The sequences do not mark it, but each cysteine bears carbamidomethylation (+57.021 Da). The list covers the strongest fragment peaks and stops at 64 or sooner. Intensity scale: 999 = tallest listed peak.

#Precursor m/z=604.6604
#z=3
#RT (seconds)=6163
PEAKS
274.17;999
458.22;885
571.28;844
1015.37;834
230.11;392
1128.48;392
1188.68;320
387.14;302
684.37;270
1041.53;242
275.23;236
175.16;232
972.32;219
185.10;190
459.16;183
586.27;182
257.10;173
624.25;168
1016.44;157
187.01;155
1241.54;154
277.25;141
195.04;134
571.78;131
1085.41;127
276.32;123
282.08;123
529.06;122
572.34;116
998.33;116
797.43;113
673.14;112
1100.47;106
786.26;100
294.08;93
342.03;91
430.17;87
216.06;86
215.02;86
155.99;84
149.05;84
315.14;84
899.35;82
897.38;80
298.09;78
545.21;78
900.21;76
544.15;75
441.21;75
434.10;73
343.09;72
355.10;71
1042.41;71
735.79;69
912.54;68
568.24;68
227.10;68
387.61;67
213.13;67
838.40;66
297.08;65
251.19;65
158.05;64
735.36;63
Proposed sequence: (carb)-GELSGHFEDLLLAIVR
Posterior probability: 85%
Lower-ranked matches: another sequence or form (prob. 15%)
Mass error: +0.9 ppm
Bond coverage: 13 of 15
Residues whose order the peaks leave open: G1-E2, G5-H6
Peak identities: y1 (175.16), y2 (274.17), y3 (387.14), y4 (458.22), y5 (571.28), y6 (684.37), y7 (797.43), y8 (912.54), y9 (1041.53), y10 (1188.68), y13^2 (735.79), b2 (230.11), b4 (430.17), b6 (624.25), b9 (1015.37), b10 (1128.48), b11 (1241.54), y1-17 (158.05), y2-17 (257.10), y4-17 (441.21), a3 (315.14), y4+i (459.16), b9+i (1016.44), y9+i (1042.41)

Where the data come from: Protein cleavage by trypsin. The technique used to fragment the peptides was HCD. Low-resolution MS/MS; allow 0.5 m/z on fragment masses.